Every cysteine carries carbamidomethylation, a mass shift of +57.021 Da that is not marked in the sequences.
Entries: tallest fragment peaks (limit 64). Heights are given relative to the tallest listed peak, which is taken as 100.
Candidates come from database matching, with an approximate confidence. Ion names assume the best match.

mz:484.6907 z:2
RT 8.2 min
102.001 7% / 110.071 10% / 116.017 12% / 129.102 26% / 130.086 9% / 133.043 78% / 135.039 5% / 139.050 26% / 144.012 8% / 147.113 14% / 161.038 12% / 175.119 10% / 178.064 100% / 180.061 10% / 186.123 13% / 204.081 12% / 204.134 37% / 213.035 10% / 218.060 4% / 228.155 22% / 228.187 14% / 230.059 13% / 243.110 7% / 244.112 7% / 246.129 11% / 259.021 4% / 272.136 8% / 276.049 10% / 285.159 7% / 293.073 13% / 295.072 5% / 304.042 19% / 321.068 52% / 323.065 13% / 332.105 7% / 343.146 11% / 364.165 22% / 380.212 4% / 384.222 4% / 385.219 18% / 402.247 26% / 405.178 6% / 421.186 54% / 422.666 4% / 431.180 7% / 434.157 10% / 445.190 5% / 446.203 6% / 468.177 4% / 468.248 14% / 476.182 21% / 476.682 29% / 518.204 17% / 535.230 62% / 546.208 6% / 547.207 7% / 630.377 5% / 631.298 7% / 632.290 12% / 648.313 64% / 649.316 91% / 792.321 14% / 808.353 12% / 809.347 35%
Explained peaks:
mz,ion
147.113,y1+ +K
535.230,y5+
648.313,y6+ +I
808.353,y7+ +C
321.068,b2+ +CC
434.157,b3+ +I
129.102,y1-H2O+
130.086,y1-NH3+
518.204,y5-NH3+
133.043,a1+
293.073,a2+
476.182,precursor-NH3++
Candidate: CCICGGNK (0.95)
Modifications: only the fixed ones
Formula: C35H61N13O13S3
Monoisotopic mass: 967.3674 Da
Precursor mass error: -0.6 ppm
Explained intensity: 32%
Bonds covered: 4 of 7
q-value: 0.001
Protein: Serine/threonine-protein kinase TNNI3K (TNNI3K, F7BWV9)
Precursor neutral mass: 967.367 Da

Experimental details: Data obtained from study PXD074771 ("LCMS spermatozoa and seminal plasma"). Origin (species): Equus caballus. Digested with trypsin. MS instrument: Q Exactive HF | fragmentation: HCD.